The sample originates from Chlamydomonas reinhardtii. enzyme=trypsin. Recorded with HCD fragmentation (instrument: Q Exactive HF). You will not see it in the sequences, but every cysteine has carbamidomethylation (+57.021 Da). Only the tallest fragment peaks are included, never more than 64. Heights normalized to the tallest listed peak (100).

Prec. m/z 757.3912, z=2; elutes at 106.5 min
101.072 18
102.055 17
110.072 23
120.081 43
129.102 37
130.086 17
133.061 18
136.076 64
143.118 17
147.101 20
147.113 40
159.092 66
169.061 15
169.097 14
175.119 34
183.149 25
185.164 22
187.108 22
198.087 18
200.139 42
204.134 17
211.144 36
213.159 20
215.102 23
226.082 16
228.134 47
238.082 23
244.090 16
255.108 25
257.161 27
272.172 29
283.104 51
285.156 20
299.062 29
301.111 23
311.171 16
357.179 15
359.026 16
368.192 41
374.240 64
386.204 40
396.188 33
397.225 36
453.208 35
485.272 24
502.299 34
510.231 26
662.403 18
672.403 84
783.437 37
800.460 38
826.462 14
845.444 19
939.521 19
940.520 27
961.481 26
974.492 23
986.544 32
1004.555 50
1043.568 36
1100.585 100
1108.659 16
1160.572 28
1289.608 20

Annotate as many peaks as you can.
y1 = 147.113, y4 = 374.240, y5 = 502.299, y7 = 672.403, y8 = 800.460, y9 = 986.544, y10 = 1043.568, y11 = 1100.585, b3 = 244.090, b4 = 301.111, y1-H2O = 129.102, y1-NH3 = 130.086, y5-NH3 = 485.272, y8-NH3 = 783.437, b2-H2O = 169.061, b3-H2O = 226.082, b4-H2O = 283.104, b5-H2O = 396.188, b6-H2O = 453.208, b7-H2O = 510.231, a1 = 102.055, int GGL = 228.134, int GGGL = 285.156, Imm-Q = 101.072, Imm-W = 159.092

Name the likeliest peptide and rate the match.
- EGGGLGGWQGLQGGLK (confident, 99%)